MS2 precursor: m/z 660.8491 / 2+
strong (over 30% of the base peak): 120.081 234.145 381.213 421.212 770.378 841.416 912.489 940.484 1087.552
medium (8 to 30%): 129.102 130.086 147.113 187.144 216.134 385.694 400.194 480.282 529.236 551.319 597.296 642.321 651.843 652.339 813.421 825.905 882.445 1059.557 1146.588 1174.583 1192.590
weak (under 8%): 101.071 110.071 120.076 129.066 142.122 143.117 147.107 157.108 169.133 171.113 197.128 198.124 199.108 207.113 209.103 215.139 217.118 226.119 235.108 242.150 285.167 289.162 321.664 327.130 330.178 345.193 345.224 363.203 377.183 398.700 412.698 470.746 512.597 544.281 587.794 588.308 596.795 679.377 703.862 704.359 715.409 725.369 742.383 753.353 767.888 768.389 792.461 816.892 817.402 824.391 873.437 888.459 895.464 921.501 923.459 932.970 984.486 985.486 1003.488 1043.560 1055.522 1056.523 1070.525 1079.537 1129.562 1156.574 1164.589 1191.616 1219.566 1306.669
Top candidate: RQDELQAVFSK
Est. probability: 0.99
Chemical formula: C57H93N17O19
Precursor mass error: +0.2 ppm
Stretches of unproven order: none
Peak labels:
101.071	Imm-Q
120.081	Imm-F
129.102	y1-H2O
130.086	y1-NH3
143.117	internal AV-CO
147.113	y1
171.113	internal AV
207.113	internal FS-CO
216.134	y2-H2O
217.118	y2-NH3
234.145	y2
235.108	internal FS
242.150	internal LQ
285.167	b2
321.664	b5++
363.203	y3-H2O
377.183	b6-NH3++
381.213	y3
385.694	b6++
400.194	b3
412.698	b7-NH3++
421.212	b7++
470.746	b8++
480.282	y4
529.236	b4
544.281	b9++
551.319	y5
587.794	b10++
642.321	b5
651.843	prec-H2O++
652.339	prec-NH3++
679.377	y6
742.383	a6
753.353	b6-NH3
770.378	b6
792.461	y7
813.421	a7
824.391	b7-NH3
841.416	b7
912.489	a8
921.501	y8
923.459	b8-NH3
940.484	b8
1059.557	a9
1070.525	b9-NH3
1087.552	b9
1146.588	y10-H2O
1156.574	b10-H2O
1164.589	y10
1174.583	b10
Likely co-fragmented peptide: LTLDGATIHATSAHGLENR [z=3] - b2 215.139, y2 289.162, y5 588.308, y6 725.369, y9 984.486, y10 1055.522

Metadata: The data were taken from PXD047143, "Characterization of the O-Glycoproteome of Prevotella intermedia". Sample source (organism): Prevotella intermedia ATCC 25611 = DSM 20706. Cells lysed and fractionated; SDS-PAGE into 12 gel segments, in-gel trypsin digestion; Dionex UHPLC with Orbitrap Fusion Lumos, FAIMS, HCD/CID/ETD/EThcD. The sample: strain: ATCC 25611. For digestion, trypsin was used. Source instrument: Orbitrap Fusion Lumos.